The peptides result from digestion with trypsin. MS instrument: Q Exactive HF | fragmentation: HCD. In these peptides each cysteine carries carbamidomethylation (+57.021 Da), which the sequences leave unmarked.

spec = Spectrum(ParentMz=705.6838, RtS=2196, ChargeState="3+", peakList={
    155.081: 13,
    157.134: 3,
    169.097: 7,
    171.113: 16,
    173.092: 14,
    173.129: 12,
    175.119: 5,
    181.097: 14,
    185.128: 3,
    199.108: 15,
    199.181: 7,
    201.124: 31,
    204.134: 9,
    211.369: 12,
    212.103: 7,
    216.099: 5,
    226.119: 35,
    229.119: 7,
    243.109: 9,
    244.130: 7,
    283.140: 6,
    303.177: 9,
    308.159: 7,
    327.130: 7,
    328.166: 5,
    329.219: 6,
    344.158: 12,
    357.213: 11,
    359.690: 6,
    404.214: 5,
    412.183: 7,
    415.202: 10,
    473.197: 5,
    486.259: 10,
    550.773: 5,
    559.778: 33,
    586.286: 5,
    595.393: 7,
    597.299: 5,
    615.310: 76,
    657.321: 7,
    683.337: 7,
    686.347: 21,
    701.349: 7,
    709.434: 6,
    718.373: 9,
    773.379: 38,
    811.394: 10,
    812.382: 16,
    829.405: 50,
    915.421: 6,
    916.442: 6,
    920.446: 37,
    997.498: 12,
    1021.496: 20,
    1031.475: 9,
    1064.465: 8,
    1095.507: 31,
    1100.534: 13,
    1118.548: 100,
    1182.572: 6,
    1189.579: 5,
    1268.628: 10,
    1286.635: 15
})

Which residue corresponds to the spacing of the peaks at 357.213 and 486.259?
Gap: 129.046 | Match: glutamate (E) | Residue mass: 129.043

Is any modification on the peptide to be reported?
The answer is no.

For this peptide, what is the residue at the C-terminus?
Lysine (K)

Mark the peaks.
y2 +GK = 204.134, y4 +AE = 404.214, y6 +PN = 615.310, y6^2 = 308.159, y7 +A = 686.347, y8 +S = 773.379, y9 +F = 920.446, y10 +T = 1021.496, y11 +P = 1118.548, y11^2 = 559.778, y12 +A = 1189.579, y13 +P = 1286.635, b2 +AT = 173.092, b3 +A = 244.130, b4 +L = 357.213, b5 +E = 486.259, b7 +TN = 701.349, b8 +Q = 829.405, b10 +PA = 997.498, y6-18 = 597.299, y11-18 = 1100.534, y11-18^2 = 550.773, y12-18^2 = 586.286, y13-18 = 1268.628, b2-18 = 155.081, b3-18 = 226.119, b7-18 = 683.337, b8-18 = 811.394, b8-17 = 812.382, a4 = 329.219, internal AL-28 = 157.134, internal PA = 169.097, internal PT-28 = 171.113, internal PT-18 = 181.097, internal AL = 185.128, internal PT = 199.108, internal PN = 212.103, internal TN = 216.099, internal NQ = 243.109, internal APN = 283.140, internal TNQ = 344.158, internal PNAE = 412.183, internal ETNQ = 473.197

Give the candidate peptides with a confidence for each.
ATALETNQPAPTFSAPNAEGK
ID confidence: 99%